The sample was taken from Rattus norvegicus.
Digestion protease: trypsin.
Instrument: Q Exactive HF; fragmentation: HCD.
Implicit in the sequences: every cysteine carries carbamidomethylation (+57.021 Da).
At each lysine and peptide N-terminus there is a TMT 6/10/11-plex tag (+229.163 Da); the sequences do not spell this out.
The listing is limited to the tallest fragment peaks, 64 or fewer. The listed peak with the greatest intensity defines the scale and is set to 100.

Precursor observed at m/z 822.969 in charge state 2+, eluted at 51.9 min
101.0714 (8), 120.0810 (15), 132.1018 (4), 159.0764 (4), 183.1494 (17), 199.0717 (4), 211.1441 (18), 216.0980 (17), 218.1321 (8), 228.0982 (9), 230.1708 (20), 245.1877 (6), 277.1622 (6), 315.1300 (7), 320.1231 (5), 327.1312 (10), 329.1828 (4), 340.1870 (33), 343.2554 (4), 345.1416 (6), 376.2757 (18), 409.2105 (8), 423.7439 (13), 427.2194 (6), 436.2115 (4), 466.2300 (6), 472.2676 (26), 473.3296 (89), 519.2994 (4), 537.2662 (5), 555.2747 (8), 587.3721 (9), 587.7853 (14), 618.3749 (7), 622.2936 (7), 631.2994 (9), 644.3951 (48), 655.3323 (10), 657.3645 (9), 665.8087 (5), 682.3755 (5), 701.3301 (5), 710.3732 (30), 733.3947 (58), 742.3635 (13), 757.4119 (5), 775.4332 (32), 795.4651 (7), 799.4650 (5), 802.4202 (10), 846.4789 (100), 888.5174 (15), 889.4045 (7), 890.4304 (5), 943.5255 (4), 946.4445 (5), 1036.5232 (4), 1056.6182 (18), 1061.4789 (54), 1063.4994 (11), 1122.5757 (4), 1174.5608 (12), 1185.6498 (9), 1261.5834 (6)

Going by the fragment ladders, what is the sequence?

The precursor at m/z 822.969, charge 2+, has a neutral mass of 1643.923 Da.

y series, C-terminal residue first, counted from water plus a proton (19.018):
y1 132.1018: +113.0840 = L/I
y2 245.1877: +113.0859 = L/I
y? 799.4650: +554.2773 = an open gap
Mass difference, last y ion to MH+: 845.47 = an open gap

b series, reading in from the N-terminus, initial value a proton (1.007):
b? 519.2994: +518.2921 = an open gap
b? 618.3749: +99.0755 = V
b? 733.3947: +115.0198 = D
b? 846.4789: +113.0842 = L/I
b? 943.5255: +97.0466 = P
b? 1056.6182: +113.0927 = L/I
b? 1185.6498: +129.0316 = E

Joining the ladders at b 1185.6498 and y 245.1877: 215.10 = a gap (could be N + T, or Q + S, in either order)

What the steps support is [518.2921 Da]VDLPLE[215.10 Da]LL; they leave the rest open. L is written for L/I.

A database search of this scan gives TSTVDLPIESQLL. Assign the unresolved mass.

[TMT6plex]-TST accounts for the 518.2921 gap (calc. 518.290).
SQ accounts for the 215.10 gap (calc. 215.091).
Its calculated mass is 1643.918 Da, and the precursor gives 1643.923.

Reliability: very strong
Peaks accounted for:
132.1018 → y1
245.1877 → y2
799.4650 → y7
519.2994 → b3
618.3749 → b4
733.3947 → b5
846.4789 → b6
943.5255 → b7
1056.6182 → b8
1185.6498 → b9
327.1312 → int ESQ-H2O
329.1828 → int SQL
340.1870 → int PIE
345.1416 → int ESQ
427.2194 → int PIES
555.2747 → int PIESQ
101.0714 → imm. Q
230.1708 → intact tag